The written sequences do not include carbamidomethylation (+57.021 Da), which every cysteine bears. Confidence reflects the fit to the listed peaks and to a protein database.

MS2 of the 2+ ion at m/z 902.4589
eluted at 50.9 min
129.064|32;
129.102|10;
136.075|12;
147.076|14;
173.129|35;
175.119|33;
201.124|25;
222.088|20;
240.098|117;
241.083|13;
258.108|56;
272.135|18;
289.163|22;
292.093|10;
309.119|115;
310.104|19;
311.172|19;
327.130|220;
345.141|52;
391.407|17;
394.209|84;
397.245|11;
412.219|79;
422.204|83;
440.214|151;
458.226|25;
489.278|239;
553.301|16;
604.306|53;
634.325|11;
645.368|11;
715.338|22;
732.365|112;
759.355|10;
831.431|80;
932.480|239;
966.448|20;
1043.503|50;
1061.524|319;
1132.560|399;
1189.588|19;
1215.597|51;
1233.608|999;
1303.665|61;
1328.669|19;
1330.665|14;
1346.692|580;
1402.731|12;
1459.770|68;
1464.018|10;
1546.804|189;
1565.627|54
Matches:
1. EQSIITAETVQDSINR: high, 99%
Modifications: none; Chemical formula: C74H126N22O30; Calculated mass: 1802.9010 Da; Share of listed intensity explained: 85%; Bonds covered: 13 of 15; Precursor neutral mass: 1802.903 Da; Order not shown by the fragments: E1-Q2, S13-I14
Assignments: 175.119 [y1], 289.163 [y2], 489.278 [y4], 604.306 [y5], 732.365 [y6], 831.431 [y7], 932.480 [y8], 1061.524 [y9], 1132.560 [y10], 1233.608 [y11], 1346.692 [y12], 1459.770 [y13], 1546.804 [y14], 258.108 [b2], 345.141 [b3], 458.226 [b4], 272.135 [y2-NH3], 715.338 [y6-NH3], 1043.503 [y9-H2O], 1215.597 [y11-H2O], 240.098 [b2-H2O], 241.083 [b2-NH3], 327.130 [b3-H2O], 440.214 [b4-H2O], 553.301 [b5-H2O], 173.129 [int. SI-CO], 201.124 [int. SI]

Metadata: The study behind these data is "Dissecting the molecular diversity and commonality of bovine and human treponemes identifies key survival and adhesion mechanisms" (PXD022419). Experimental condition: organism: Treponema phagedenis; material: cell pellet. Cleaved with trypsin. The instrument in this experiment was Q Exactive.